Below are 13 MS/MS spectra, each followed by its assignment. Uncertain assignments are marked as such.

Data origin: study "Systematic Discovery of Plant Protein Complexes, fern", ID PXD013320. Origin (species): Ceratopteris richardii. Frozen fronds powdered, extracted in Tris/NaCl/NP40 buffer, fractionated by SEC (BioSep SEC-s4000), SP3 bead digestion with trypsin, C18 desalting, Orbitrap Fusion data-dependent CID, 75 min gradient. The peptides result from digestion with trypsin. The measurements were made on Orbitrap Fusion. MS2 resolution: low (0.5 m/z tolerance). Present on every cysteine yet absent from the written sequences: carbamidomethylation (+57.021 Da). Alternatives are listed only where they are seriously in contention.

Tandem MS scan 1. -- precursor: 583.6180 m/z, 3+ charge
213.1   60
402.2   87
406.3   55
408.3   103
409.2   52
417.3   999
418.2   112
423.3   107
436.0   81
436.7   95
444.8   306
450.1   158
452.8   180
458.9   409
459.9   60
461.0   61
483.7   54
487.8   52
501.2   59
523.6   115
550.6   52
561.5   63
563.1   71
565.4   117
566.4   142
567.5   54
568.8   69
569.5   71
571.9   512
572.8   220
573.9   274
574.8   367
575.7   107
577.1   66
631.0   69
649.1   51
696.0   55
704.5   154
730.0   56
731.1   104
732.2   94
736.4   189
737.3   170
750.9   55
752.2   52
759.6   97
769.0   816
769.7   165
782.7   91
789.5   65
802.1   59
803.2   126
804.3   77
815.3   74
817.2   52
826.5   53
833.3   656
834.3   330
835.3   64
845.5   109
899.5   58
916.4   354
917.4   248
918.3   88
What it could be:
1. LYAHFVNAPSNDWSK - 90%
Calculated mass: 1747.8318 Da | Share of listed intensity explained: 38% | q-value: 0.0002 | Taxon: Ceratopteris richardii | Precursor neutral mass: 1747.832 Da
Peaks accounted for:
417.3  y7++
833.3  y7
458.9  b8++
916.4  b8
834.3  y7 iso1
917.4  b8 iso1
736.4  y6
452.8  y8++
845.5  b7
423.3  b7++
408.3  y7-H2O++
402.2  y3-H2O
802.1  b14++

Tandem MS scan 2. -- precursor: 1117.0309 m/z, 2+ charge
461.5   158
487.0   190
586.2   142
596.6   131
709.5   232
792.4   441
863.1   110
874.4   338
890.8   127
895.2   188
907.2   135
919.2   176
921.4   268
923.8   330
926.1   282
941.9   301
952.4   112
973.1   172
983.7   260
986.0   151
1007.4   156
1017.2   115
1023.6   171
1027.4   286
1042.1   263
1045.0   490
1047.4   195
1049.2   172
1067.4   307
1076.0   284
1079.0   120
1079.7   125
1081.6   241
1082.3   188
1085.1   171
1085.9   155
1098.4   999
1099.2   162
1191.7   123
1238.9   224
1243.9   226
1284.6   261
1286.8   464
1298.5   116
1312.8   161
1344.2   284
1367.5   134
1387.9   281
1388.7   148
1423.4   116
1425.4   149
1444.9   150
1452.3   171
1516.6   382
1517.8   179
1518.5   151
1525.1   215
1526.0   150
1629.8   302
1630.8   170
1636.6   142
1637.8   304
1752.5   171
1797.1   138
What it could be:
1. EPYDVIETDYDTFALVSGAK - 90%
Calculated mass: 2232.0474 Da | Share of listed intensity explained: 18% | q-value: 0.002 | Taxon: Ceratopteris richardii | Precursor neutral mass: 2232.047 Da
Peaks accounted for:
1286.8  y12
792.4  y8
1516.6  y14
1629.8  y15
1387.9  y13
1517.8  y14 iso1
1630.8  y15 iso1
461.5  y5
586.2  b5-H2O

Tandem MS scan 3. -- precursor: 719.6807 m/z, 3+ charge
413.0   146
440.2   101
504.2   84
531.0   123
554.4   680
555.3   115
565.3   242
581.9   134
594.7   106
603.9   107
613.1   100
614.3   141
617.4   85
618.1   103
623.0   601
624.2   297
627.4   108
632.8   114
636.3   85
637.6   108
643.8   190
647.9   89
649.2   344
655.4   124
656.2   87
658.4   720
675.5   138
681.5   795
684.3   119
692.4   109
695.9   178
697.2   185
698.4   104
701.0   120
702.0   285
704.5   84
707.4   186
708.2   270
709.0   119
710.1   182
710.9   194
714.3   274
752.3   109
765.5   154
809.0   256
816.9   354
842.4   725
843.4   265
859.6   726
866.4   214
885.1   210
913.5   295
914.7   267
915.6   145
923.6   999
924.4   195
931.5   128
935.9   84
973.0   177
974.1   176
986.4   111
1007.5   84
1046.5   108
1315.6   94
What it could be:
1. IPSTDRVPACFAIMGACYK - 90%
Calculated mass: 2156.0217 Da | Share of listed intensity explained: 23% | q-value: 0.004 | Taxon: Ceratopteris richardii | Precursor neutral mass: 2156.020 Da
Peaks accounted for:
842.4  y7
658.4  b12++
623.0  b11++
913.5  y8
843.4  y7 iso1
809.0  b15++
866.4  b8
531.0  y9++
1315.6  b12

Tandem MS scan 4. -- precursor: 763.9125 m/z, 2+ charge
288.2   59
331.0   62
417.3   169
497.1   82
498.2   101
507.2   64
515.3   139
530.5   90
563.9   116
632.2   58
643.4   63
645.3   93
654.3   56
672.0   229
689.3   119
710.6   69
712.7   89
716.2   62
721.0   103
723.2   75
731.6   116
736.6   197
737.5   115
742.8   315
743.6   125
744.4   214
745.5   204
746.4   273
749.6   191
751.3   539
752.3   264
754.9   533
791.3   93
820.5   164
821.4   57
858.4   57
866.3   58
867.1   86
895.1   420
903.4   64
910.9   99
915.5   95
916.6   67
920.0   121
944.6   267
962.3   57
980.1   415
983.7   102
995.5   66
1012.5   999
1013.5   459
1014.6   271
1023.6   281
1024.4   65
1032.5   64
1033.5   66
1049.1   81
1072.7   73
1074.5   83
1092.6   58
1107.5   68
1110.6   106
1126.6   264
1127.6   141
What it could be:
1. LASENPGNTLLELR - 99%
Calculated mass: 1525.8100 Da | Share of listed intensity explained: 39% | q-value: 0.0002 | Taxon: Ceratopteris richardii | Precursor neutral mass: 1525.810 Da
Peaks accounted for:
1012.5  y9
754.9  precursor-H2O++
1013.5  y9 iso1
1126.6  y10
672.0  y12++
744.4  y6
417.3  y3
1127.6  y10 iso1
515.3  b5
563.9  y10++
1110.6  b11
498.2  b5-NH3
915.5  y8
497.1  b5-H2O
916.6  y8 iso1
995.5  y9-NH3
643.4  y5
288.2  y2
866.3  b9-H2O
1092.6  b11-H2O
858.4  y7

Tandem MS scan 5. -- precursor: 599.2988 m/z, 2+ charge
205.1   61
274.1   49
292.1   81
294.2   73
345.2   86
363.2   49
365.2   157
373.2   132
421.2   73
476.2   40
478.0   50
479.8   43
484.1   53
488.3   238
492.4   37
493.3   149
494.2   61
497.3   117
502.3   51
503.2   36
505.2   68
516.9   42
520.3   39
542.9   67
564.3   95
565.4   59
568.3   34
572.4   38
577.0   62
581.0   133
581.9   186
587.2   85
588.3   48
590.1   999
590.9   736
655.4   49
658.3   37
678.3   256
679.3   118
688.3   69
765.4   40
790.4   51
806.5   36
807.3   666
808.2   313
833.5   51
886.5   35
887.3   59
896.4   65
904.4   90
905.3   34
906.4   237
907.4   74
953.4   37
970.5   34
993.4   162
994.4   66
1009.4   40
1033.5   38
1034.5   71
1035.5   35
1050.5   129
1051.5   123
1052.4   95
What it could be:
1. FGSVENAQAFK - 99%
Calculated mass: 1196.5826 Da | Share of listed intensity explained: 68% | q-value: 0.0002 | Taxon: Ceratopteris richardii | Precursor neutral mass: 1196.583 Da
Peaks accounted for:
590.1  precursor-H2O++
807.3  y7
808.2  y7 iso1
678.3  y6
488.3  y9-H2O++
906.4  y8
993.4  y9
365.2  y3
493.3  y4
373.2  b4-H2O
1050.5  y10
1051.5  b10
679.3  y6 iso1
497.3  y9++
564.3  y5
1052.4  b10 iso1
904.4  b9
292.1  b3
907.4  y8 iso1
294.2  y2
1034.5  b10-NH3
688.3  b7-NH3
994.4  y9 iso1
205.1  b2
494.2  y4 iso1
887.3  b9-NH3
833.5  b8
790.4  y7-NH3
363.2  a4
274.1  b3-H2O
476.2  y4-NH3
520.3  b5
886.5  b9-H2O
1035.5  b10-NH3 iso1
905.3  b9 iso1

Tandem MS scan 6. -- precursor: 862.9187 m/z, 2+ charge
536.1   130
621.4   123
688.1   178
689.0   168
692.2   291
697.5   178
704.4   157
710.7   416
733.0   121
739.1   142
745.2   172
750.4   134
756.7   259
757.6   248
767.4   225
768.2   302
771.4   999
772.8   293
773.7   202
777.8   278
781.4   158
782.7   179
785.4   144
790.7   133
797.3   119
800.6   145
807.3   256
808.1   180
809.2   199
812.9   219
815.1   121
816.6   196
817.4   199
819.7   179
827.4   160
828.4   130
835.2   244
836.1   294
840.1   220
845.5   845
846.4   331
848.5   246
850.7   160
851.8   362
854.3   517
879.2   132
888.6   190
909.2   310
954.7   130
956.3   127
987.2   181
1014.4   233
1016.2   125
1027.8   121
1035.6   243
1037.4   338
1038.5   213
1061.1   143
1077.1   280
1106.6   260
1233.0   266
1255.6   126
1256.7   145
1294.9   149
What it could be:
1. GGTSASNLQLFIDDMR - 45%
Precursor neutral mass: 1723.823 Da
Peaks accounted for:
854.3  precursor-H2O++
1037.4  y8
909.2  y7
1038.5  y8 iso1
816.6  b9
536.1  y4

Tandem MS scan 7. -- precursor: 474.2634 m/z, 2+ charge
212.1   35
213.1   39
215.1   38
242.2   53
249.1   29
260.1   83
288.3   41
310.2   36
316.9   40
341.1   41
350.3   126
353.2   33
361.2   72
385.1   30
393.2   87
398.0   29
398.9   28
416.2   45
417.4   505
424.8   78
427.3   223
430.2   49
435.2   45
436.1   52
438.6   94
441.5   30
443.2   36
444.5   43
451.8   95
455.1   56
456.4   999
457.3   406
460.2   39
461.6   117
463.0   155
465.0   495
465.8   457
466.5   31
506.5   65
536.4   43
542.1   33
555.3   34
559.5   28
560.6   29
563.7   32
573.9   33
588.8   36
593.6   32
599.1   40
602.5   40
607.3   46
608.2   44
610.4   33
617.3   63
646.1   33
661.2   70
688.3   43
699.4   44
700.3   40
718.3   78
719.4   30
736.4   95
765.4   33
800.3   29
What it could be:
1. NPETIVFK - 90%
Calculated mass: 946.5124 Da | Share of listed intensity explained: 22% | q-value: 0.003 | Taxon: Ceratopteris richardii | Precursor neutral mass: 946.512 Da
Peaks accounted for:
417.4  y7++
465.0  precursor-H2O++
736.4  y6
393.2  y3
607.3  y5
341.1  b3
212.1  b2
555.3  b5

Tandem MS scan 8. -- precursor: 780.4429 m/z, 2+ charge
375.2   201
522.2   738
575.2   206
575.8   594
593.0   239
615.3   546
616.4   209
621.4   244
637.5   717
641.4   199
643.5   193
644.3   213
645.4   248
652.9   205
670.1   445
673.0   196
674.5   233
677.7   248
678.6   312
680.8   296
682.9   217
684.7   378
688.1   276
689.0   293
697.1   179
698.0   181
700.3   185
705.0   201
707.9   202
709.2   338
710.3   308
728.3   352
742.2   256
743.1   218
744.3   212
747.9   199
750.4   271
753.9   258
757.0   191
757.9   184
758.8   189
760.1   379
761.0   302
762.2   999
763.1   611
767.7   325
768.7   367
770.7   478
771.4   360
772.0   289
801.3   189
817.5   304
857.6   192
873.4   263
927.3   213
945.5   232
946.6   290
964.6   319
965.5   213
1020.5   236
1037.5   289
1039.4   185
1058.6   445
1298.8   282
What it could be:
1. ALAFVLQNQSLIDK - 99%
Calculated mass: 1558.8719 Da | Share of listed intensity explained: 16% | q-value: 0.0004 | Precursor neutral mass: 1558.871 Da
Peaks accounted for:
615.3  b6
1058.6  y9
771.4  precursor-H2O++
817.5  y7
1298.8  b12
945.5  y8
616.4  b6 iso1
575.2  y5
652.9  y11++
375.2  y3
857.6  b8

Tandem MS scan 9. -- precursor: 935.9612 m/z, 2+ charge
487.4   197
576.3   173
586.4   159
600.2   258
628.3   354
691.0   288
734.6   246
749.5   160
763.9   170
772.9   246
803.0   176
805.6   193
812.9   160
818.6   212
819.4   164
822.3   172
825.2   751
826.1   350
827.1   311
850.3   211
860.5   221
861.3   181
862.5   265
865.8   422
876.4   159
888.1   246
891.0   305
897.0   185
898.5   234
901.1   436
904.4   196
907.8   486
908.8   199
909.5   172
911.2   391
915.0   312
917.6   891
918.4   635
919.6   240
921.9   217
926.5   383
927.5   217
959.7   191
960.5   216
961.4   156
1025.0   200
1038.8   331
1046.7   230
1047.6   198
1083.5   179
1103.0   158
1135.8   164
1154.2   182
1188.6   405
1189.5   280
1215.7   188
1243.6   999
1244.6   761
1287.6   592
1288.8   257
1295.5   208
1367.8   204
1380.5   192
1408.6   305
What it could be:
1. FLDDHPGGDEVLLSATGK - 90%
Calculated mass: 1869.9109 Da | Share of listed intensity explained: 29% | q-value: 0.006 | Taxon: Ceratopteris richardii | Precursor neutral mass: 1869.908 Da
Peaks accounted for:
1243.6  y13
917.6  y9
1244.6  y13 iso1
918.4  y9 iso1
628.3  b5
1408.6  b13
691.0  y14++
862.5  y17++
600.2  a5
1295.5  b12
1083.5  b10
576.3  y6

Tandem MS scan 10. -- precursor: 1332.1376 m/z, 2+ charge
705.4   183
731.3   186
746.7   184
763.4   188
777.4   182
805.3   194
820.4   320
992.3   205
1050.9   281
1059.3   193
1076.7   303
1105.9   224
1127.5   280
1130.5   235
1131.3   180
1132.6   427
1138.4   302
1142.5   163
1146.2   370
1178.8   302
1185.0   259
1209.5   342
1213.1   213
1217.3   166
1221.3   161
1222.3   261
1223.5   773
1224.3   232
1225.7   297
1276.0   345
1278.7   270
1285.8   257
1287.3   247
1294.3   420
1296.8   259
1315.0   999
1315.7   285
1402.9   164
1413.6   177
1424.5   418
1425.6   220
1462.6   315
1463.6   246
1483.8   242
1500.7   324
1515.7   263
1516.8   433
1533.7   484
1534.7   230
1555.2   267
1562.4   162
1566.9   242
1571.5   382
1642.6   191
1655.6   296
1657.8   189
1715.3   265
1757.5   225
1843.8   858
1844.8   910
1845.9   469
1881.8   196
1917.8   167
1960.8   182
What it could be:
1. VNASYGLDPNVANAIM(ox)EAAQEVADGK - 90%
Calculated mass: 2662.2545 Da | Share of listed intensity explained: 26% | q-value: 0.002 | Taxon: Ceratopteris richardii | Precursor neutral mass: 2662.261 Da
Peaks accounted for:
1844.8  y18 iso1
1843.8  y18
1533.7  y15
820.4  b8
1462.6  y14
1225.7  y24++
1315.7  b13
1515.7  y15-H2O
1463.6  y14 iso1
1130.5  b11
1534.7  y15 iso1
705.4  b7
1131.3  b11 iso1
1917.8  b19

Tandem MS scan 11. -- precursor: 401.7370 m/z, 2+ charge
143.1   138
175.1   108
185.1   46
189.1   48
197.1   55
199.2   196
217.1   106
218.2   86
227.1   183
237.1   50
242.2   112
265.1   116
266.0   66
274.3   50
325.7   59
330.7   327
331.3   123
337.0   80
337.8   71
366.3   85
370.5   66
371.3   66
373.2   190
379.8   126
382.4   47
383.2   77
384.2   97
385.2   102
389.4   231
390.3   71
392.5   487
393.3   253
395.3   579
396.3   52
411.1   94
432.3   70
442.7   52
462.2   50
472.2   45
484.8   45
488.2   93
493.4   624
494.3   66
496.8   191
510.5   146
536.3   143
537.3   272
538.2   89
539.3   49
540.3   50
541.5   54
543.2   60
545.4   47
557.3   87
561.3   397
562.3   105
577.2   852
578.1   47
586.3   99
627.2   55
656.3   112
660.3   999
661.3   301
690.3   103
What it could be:
1. AAVETAIK - 99%
Calculated mass: 801.4596 Da | Share of listed intensity explained: 34% | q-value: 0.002 | Taxon: Ceratopteris richardii | Precursor neutral mass: 801.459 Da
Peaks accounted for:
660.3  y6
392.5  precursor-H2O++
561.3  y5
330.7  y6++
661.3  y6 iso1
143.1  b2
331.3  y3
242.2  b3
656.3  b7
562.3  y5 iso1
366.3  y7++
432.3  y4
371.3  b4
472.2  b5

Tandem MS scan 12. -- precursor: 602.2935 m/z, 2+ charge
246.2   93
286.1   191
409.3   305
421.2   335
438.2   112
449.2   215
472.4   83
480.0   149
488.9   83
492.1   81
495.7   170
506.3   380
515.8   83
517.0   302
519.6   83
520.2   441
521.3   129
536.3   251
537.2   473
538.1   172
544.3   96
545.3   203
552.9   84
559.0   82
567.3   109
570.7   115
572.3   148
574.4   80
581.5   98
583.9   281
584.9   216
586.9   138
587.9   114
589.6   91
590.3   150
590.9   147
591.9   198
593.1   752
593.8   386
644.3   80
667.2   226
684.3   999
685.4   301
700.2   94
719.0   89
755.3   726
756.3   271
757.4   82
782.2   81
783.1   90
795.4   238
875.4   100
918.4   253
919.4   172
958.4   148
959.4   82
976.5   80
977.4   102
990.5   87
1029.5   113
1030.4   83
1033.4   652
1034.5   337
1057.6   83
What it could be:
1. VADYAFQYAR - 99%
Calculated mass: 1202.5720 Da | Share of listed intensity explained: 61% | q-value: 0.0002 | Taxon: Ceratopteris richardii | Precursor neutral mass: 1202.572 Da
Peaks accounted for:
684.3  y5
593.1  precursor-H2O++
755.3  y6
1033.4  y8
537.2  y4
520.2  b5
1034.5  y8 iso1
421.2  a4
409.3  y3
517.0  y8++
685.4  y5 iso1
756.3  y6 iso1
918.4  y7
795.4  b7
667.2  b6
449.2  b4
286.1  b3
538.1  y4 iso1
919.4  y7 iso1
958.4  b8
521.3  b5 iso1
1029.5  b9
246.2  y2
552.9  y9++
1030.4  b9 iso1
959.4  b8 iso1

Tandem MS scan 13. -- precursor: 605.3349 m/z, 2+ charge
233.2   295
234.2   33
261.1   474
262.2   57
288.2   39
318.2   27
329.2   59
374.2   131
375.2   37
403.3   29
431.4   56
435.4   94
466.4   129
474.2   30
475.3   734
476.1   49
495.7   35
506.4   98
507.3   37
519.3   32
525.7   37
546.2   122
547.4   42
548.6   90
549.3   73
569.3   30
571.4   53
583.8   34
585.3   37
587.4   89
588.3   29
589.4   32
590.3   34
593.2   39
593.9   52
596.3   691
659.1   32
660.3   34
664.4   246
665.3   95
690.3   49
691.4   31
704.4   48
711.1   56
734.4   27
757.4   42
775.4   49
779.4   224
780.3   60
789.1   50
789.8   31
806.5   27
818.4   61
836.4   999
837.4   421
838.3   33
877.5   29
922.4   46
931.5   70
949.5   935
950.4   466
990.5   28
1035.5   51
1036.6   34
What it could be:
1. LFIGDGTAFLR - 99%
Calculated mass: 1208.6554 Da | Share of listed intensity explained: 85% | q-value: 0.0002 | Taxon: Ceratopteris richardii | Precursor neutral mass: 1208.655 Da
Peaks accounted for:
836.4  y8
949.5  y9
475.3  y9++
596.3  precursor-H2O++
261.1  b2
950.4  y9 iso1
837.4  y8 iso1
233.2  a2
664.4  y6
779.4  y7
374.2  b3
466.4  y9-H2O++
546.2  b5
506.4  y4
665.3  y6 iso1
435.4  y3
548.6  y10++
931.5  y9-H2O
818.4  y8-H2O
780.3  y7 iso1
1035.5  b10
775.4  b8
704.4  b7
922.4  b9
757.4  b8-H2O
547.4  b5 iso1
288.2  y2
585.3  b6-H2O
507.3  y4 iso1
375.2  b3 iso1
590.3  y5-NH3
1036.6  b10 iso1
589.4  y5-H2O
403.3  a4